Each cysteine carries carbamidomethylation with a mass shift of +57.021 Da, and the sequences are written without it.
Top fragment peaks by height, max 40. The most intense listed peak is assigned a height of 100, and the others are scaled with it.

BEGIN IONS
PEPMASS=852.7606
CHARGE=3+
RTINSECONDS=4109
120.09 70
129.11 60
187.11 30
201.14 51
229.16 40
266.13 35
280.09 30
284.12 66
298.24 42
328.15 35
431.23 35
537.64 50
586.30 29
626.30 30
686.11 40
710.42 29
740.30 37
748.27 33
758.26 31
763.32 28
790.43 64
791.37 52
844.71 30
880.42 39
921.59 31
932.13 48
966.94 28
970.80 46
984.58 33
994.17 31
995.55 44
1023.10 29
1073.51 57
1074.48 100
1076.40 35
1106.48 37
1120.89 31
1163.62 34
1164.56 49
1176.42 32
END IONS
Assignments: nothing assigned
Top hit: unidentified

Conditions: The specimen is from Homo sapiens. Recorded for this sample: material: cerebrospinal fluid; clinical group: non-pregnant. The digestion used trypsin. Run on Orbitrap Fusion Lumos, fragmented with HCD. Fragment masses are of low resolution, good to about 0.5 m/z.